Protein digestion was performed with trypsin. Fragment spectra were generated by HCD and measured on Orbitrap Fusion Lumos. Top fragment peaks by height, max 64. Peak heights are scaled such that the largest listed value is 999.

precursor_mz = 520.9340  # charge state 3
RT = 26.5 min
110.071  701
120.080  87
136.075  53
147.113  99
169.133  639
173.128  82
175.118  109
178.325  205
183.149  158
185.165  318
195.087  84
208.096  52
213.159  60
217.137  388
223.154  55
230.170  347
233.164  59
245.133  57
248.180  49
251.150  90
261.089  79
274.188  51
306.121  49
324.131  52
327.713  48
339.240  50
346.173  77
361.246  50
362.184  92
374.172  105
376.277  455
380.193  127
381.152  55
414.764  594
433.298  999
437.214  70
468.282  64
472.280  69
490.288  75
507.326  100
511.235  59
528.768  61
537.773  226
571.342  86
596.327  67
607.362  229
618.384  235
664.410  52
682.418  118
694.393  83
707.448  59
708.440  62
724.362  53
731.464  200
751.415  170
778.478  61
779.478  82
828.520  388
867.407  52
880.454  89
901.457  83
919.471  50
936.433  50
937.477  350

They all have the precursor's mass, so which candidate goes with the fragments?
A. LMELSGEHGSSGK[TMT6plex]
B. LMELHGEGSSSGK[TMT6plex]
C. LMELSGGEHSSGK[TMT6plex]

Choice B, LMELHGEGSSSGK[TMT6plex].

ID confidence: 99%
Peak annotations: 110.071 (imm(H)), 195.087 (int. HG), 217.137 (a2), 223.154 (int. LH-CO), 230.170 (whole tag), 245.133 (b2), 251.150 (int. LH), 261.089 (int. ME), 306.121 (int. HGE-H2O), 324.131 (int. HGE), 362.184 (int. ELH-H2O), 374.172 (b3), 376.277 (y1), 380.193 (int. ELH), 381.152 (int. HGEG), 433.298 (y2), 437.214 (int. ELHG), 511.235 (int. MELH), 528.768 (y9-H2O++), 537.773 (y9++), 607.362 (y4), 694.393 (y5), 724.362 (y12++), 751.415 (y6), 867.407 (b8), 880.454 (y7), 919.471 (y8-H2O), 936.433 (b9-H2O), 937.477 (y8)